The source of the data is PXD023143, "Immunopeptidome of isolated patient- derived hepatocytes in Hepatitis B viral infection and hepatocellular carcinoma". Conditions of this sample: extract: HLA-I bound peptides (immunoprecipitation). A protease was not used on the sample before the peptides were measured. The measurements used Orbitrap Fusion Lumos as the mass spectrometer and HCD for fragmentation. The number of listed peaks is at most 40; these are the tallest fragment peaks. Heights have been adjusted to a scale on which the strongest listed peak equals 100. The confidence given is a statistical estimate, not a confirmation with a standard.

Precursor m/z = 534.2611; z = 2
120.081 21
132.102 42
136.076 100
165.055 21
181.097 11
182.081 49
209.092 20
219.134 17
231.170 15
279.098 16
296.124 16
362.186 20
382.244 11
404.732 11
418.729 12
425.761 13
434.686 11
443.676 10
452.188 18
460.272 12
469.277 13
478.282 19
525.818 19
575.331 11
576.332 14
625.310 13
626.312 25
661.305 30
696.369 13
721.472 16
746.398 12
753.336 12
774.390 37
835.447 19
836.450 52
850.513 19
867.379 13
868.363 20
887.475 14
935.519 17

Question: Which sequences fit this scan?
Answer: [Gln->pyro-Glu]-QPYDQAHLL [98%]

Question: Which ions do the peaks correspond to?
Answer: 132.102: y1 | 382.244: y3 | 696.369: y6 | 209.092: b2 | 181.097: a2 | 452.188: int(DQAH) | 136.076: imm. Y